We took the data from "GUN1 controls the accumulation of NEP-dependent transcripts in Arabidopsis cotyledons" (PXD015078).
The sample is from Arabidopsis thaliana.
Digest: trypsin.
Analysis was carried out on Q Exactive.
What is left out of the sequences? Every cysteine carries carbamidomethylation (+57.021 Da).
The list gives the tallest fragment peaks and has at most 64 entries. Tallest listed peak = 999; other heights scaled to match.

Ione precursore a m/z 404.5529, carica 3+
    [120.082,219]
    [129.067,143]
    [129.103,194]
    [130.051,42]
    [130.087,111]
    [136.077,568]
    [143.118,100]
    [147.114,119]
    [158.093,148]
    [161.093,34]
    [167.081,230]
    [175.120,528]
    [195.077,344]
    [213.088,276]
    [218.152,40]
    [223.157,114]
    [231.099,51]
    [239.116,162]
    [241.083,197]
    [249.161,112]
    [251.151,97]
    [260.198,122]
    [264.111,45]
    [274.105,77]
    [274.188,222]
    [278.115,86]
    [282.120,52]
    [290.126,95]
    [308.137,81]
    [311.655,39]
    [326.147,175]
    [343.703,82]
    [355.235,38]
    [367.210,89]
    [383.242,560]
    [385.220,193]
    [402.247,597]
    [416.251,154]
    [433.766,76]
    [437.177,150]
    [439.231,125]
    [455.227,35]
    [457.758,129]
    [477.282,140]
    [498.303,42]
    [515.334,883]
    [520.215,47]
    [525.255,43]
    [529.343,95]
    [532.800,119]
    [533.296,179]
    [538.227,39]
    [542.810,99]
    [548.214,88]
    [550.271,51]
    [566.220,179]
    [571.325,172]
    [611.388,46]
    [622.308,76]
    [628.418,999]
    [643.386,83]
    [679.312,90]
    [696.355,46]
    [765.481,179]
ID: EESTHLIQVR
Reliability: 99%
PTMs: none | Theoretical neutral mass: 1210.6306 Da | Mass error: +5.2 ppm | Protein match: Plastidial pyruvate kinase 3, chloroplastic (PKP3, Q93Z53) | Species: Arabidopsis thaliana
Explained peaks:
158.093	y1-NH3
175.120	y1
223.157	int HL-CO
231.099	a2
239.116	int TH
241.083	b2-H2O
251.151	int HL
274.188	y2
308.137	int STH-H2O
326.147	int STH
355.235	int LIQ
383.242	y6++
385.220	y3-NH3
402.247	y3
433.766	y7++
439.231	int STHL
477.282	y8++
498.303	y4-NH3
515.334	y4
532.800	y9-H2O++
533.296	y9-NH3++
566.220	b5-H2O
611.388	y5-NH3
628.418	y5
679.312	b6-H2O
765.481	y6